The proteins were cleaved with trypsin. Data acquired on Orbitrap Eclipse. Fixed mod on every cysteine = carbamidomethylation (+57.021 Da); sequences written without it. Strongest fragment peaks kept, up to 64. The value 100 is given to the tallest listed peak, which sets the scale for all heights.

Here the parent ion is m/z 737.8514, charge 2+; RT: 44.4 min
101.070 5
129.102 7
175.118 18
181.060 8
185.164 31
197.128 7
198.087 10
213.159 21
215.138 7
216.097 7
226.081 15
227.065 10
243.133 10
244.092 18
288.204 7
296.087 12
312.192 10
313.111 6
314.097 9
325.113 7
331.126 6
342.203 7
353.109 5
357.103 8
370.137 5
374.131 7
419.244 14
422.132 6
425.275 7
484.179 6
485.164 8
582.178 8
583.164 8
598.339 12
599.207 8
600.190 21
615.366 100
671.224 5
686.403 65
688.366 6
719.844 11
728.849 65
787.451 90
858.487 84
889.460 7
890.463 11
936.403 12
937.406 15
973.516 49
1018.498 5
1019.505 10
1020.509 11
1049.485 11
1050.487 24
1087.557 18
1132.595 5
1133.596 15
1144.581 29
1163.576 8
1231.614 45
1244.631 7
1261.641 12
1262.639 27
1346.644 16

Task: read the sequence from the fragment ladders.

Precursor m/z 737.8514 at 2+ works out to 1473.688 Da neutral mass.

From a start of water plus a proton (19.018), the y ions read from the C-terminal end:
y1 175.118: +156.100 = R
y2 288.204: +113.086 = L/I
y3 419.244: +131.040 = M
y5 615.366: +196.122 = a gap that may be P + V (this step gives no order)
y6 686.403: +71.037 = A
y7 787.451: +101.048 = T
y8 858.487: +71.036 = A
y9 973.516: +115.029 = D
y10 1087.557: +114.041 = N
y11 1144.581: +57.024 = G
y12 1231.614: +87.033 = S
y13 1346.644: +115.030 = D
The last y ion falls 128.05 short of MH+, which corresponds to Q

With a proton (1.007) as the starting point, the b ladder from the N-terminus reads:
b2 244.092: +243.085 = a gap that may be D + Q, or E + N, or G + W (this step gives no order)
b3 331.126: +87.034 = S

So far the sequence reads QDSGNDATA<gap 196.122>MLR, with masses in place of the unread parts. L stands for leucine or isoleucine, which have the same mass.

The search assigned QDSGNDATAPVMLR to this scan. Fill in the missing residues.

PV accounts for the 196.122 gap (calc. 196.121).
Its calculated mass is 1473.688 Da, and the precursor gives 1473.688.

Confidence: 99%
Peak annotations: 175.12 y1 | 288.20 y2 | 419.24 y3 | 615.37 y5 | 686.40 y6 | 787.45 y7 | 858.49 y8 | 973.52 y9 | 1087.56 y10 | 1144.58 y11 | 1231.61 y12 | 1346.64 y13 | 244.09 b2 | 331.13 b3 | 598.34 y5-NH3 | 226.08 b2-H2O | 227.07 b2-NH3 | 313.11 b3-H2O | 314.10 b3-NH3 | 370.14 b4-H2O | 484.18 b5-H2O | 485.16 b5-NH3 | 599.21 b6-H2O | 600.19 b6-NH3 | 671.22 b7-NH3 | 101.07 a1 | 216.10 a2 | 728.85 p-H2O²⁺ | 197.13 internal PV | 374.13 internal DSGN